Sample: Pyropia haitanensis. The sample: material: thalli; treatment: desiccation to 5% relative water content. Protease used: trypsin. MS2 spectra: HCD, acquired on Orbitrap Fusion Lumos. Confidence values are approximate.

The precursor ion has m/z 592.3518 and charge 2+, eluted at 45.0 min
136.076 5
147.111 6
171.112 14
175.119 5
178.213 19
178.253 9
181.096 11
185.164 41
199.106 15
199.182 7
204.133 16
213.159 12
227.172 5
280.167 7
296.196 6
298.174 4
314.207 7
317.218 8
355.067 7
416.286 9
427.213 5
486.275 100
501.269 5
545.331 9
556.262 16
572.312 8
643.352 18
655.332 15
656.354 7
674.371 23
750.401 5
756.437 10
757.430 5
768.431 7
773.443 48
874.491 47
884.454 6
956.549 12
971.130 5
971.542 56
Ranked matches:
  LVPTVEEVLGK: 99%
Monoisotopic mass: 1182.6860 Da
Error: +2.6 ppm
Protein match: Ferredoxin-dependent glutamate synthase (gltB, M9PRB3)
Position in protein: 138-148
Measured neutral mass: 1182.689 Da
Annotated peaks: 486.275 = y9²⁺; 971.542 = y9; 773.443 = y7; 874.491 = y8; 185.164 = a2; 674.371 = y6; 556.262 = int(PTVEE); 204.133 = y2; 655.332 = int(PTVEEV); 199.106 = int(PT); 171.112 = int(LG); 213.159 = b2; 181.096 = int(PT-H2O); 416.286 = y4; 545.331 = y5; 317.218 = y3; 656.354 = y6-H2O; 280.167 = int(VPT-H2O); 147.111 = y1; 750.401 = b7-H2O; 298.174 = int(VPT)